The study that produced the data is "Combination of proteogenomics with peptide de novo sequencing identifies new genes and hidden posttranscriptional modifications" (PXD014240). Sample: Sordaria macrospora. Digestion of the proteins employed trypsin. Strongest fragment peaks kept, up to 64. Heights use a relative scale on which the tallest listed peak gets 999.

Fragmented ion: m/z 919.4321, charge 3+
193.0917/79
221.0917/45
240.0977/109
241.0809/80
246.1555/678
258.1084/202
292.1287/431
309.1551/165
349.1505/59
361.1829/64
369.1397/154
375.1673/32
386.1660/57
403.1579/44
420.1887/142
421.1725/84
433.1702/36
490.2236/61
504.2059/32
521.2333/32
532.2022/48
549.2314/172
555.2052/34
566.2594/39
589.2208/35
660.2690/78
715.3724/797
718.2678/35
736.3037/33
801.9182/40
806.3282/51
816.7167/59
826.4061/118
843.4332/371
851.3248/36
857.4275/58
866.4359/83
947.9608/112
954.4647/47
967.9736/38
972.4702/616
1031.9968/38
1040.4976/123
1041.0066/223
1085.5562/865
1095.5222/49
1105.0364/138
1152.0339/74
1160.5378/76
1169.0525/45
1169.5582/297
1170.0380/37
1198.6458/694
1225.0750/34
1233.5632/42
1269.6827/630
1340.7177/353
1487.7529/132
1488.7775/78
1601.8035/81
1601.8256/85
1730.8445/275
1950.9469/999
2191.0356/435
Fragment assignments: 246.1555 y2 | 361.1829 y3 | 490.2236 y4 | 715.3724 y6 | 843.4332 y7 | 972.4702 y8 | 1085.5562 y9 | 1198.6458 y10 | 1269.6827 y11 | 1340.7177 y12 | 1601.8256 y14 | 1730.8445 y15 | 1950.9469 y17 | 1040.4976 y18++ | 1169.0525 y20++ | 292.1287 b3 | 420.1887 b4 | 549.2314 b5 | 806.3282 b7 | 826.4061 y7-NH3 | 954.4647 y8-H2O | 857.4275 y15-NH3++ | 1031.9968 y18-NH3++ | 2191.0356 y19-NH3 | 1095.5222 y19-H2O++ | 1160.5378 y20-NH3++ | 403.1579 b4-NH3 | 532.2022 b5-NH3 | 660.2690 b6-NH3 | 521.2333 a5 | 221.0917 internal GY | 240.0977 internal QE-H2O | 258.1084 internal QE | 349.1505 internal GYQ | 386.1660 internal QEQ | 421.1725 internal YQE | 1041.0066 y18++ iso1
Suggested sequence: AGYQEQEGYENFAALLEQPKEDAR
Confidence in the match: firm, 99%
Mods: none
Formula: C120H178N32O43
Mass error: +0.7 ppm
Explained intensity: 82%
Source protein: Protein transport protein SEC23 (SMACR_04008, A0A8S8ZPE0)
Protein positions: 676-699
Protein's organism: Sordaria macrospora